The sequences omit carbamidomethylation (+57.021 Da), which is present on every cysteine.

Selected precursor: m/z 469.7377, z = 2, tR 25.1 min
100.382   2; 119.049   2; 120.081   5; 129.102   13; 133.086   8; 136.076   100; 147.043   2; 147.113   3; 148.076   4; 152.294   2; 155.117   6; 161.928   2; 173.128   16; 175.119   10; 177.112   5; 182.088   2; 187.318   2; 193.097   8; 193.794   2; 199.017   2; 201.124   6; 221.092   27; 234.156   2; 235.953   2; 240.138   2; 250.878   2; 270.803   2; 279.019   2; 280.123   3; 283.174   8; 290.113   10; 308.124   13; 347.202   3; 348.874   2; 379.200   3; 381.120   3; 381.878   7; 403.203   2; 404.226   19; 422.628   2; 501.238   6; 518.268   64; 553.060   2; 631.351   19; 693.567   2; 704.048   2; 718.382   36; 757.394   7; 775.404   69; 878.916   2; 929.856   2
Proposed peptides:
  YGSINGATR - very strong
Mods: none | Molecular formula: C39H63N13O14 | Backbone bonds with an ion: 7 of 8 | Source protein: Fibrocystin-L (PKHD1L1, Q86WI1) | Observed mass: 937.461 Da
Fragment ions:
imm(Y): 136.076
internal SI-CO: 173.128
y1: 175.119
a2: 193.097
internal SI: 201.124
b2: 221.092
b3-H2O: 290.113
b3: 308.124
y3: 347.202
y8-H2O^2: 379.200
y4: 404.226
y5-NH3: 501.238
y5: 518.268
y6: 631.351
y7: 718.382
y8-H2O: 757.394
y8: 775.404

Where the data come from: Organism: Homo sapiens. Cleaved with trypsin. How were the ions fragmented? By HCD.